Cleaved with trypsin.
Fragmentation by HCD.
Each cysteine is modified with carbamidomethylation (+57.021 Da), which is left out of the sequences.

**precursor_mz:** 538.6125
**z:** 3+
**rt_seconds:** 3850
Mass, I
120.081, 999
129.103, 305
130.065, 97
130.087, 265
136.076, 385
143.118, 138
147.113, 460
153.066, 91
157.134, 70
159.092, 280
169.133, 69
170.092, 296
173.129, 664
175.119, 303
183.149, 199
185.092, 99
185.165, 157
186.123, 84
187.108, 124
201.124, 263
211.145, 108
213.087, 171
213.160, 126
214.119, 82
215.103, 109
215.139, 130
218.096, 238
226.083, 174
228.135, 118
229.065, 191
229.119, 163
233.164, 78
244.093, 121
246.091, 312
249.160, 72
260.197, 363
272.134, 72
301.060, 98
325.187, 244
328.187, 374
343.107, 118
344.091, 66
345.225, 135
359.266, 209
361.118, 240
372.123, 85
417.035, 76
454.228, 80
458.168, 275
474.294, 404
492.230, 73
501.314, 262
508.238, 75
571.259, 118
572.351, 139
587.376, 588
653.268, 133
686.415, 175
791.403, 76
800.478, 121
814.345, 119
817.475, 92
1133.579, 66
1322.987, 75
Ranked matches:
  NMDPLNENVIDVLK (confidence 99%)
Elemental formula: C69H116N18O24S
Precursor mass error: +1.6 ppm
Share of listed intensity explained: 40%
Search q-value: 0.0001
Measured neutral mass: 1612.816 Da
Peak labels: {"y1": 147.113, "y2": 260.197, "y3": 359.266, "y4": 474.294, "y5": 587.376, "b2": 246.091, "b3": 361.118, "b4": 458.168, "b5": 571.259, "b7": 814.345, "y1-H2O": 129.103, "y1-NH3": 130.087, "b2-NH3": 229.065, "b3-H2O": 343.107, "b3-NH3": 344.091, "a2": 218.096, "internal PLN": 325.187, "internal VID": 328.187, "internal PLNE": 454.228}